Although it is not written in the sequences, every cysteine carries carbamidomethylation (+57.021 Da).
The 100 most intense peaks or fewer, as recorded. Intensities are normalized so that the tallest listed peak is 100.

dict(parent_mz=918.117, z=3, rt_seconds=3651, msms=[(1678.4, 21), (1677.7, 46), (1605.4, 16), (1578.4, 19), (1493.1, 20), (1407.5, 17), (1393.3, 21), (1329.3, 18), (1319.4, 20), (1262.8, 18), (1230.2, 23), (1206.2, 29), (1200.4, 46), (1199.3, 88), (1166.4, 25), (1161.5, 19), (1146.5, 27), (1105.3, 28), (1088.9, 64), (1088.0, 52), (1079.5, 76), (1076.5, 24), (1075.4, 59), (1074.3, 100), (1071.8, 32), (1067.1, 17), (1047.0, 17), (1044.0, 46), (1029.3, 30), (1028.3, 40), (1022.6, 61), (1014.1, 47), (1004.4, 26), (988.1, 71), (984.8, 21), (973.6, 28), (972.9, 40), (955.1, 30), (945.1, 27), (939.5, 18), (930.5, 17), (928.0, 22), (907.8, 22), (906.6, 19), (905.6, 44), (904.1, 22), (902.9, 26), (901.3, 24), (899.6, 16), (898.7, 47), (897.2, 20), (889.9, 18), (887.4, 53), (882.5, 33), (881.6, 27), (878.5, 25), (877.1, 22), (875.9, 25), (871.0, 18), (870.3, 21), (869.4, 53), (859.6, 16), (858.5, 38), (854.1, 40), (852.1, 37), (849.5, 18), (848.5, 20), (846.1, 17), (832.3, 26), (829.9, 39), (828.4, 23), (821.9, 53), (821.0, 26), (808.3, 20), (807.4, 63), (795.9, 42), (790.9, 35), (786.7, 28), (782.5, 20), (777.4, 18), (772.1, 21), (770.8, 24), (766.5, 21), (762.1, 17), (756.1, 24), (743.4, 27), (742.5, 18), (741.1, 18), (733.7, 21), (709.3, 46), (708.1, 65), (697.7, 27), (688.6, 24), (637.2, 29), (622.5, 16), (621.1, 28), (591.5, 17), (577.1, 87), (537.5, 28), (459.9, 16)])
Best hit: TITSQWKEEDATLSSPAVVMPTM[+15.9949]GR with an M+1 precursor (40%)
Neutral mass: 2751.329 Da (M+1 peak)
Peaks accounted for: 577.1 -> y5 | 708.1 -> y6 | 743.4 -> b13-18(2+) | 786.7 -> b14-18(2+) | 795.9 -> b14(2+) | 807.4 -> y7 | 808.3 -> y7 iso1 | 972.9 -> b18(2+) | 1022.6 -> b19(2+) | 1074.3 -> y10 | 1075.4 -> y10 iso1 | 1088.0 -> b20(2+) | 1161.5 -> y11 | 1677.7 -> b15

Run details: The digestion used trypsin. Fragmented using CID. MS2 resolution: low (0.5 m/z tolerance).